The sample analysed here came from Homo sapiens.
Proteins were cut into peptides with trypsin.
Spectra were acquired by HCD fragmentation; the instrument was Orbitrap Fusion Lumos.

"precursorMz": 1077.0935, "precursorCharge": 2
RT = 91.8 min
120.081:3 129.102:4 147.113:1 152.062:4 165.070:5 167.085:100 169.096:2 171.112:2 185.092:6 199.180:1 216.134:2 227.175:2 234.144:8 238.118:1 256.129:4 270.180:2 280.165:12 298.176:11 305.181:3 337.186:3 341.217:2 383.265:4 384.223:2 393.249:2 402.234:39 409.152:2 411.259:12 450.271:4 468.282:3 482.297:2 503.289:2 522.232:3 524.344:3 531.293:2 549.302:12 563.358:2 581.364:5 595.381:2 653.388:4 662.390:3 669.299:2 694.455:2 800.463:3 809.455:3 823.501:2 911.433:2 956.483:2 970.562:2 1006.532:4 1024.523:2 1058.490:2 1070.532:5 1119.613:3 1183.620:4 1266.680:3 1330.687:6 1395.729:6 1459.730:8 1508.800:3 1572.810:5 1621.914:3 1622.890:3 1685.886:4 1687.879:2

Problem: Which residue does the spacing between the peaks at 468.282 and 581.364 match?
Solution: The gap amounts to 113.082; the matching residue is leucine or isoleucine (L/I) at residue mass 113.084.

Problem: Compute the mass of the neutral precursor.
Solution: The expression (m/z − 1.00728) × 2 evaluates to 2152.172 Da.

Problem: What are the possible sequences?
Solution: VAPSILIEFINM[+15.9949]FLFPASK
Probability: 90%

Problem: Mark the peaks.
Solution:
402.234  y4
549.302  y5
411.259  int(PSIL)
280.165  int(PSI-H2O)
298.176  int(PSI)
234.144  y2
1459.730  y12
1395.729  y12-CH4SO
1330.687  y11
1572.810  y13
1070.532  y9
581.364  b6
256.129  int(APS)
1183.620  y10
1006.532  y9-CH4SO
450.271  b5-H2O
653.388  int(PSILIE)
129.102  y1-H2O
1685.886  y14
1266.680  y11-CH4SO
524.344  int(PSILI)
337.186  b4-H2O
305.181  y3
662.390  y6
809.455  y7
1119.613  y10-CH4SO
468.282  b5
120.081  immonium F
531.293  y5-H2O
384.223  y4-H2O
216.134  y2-H2O
970.562  b9
563.358  b6-H2O
171.112  b2
409.152  int(NM[+15.9949]F)
956.483  y8
503.289  int(LIEF)
694.455  b7
147.113  y1
238.118  int(APS-H2O)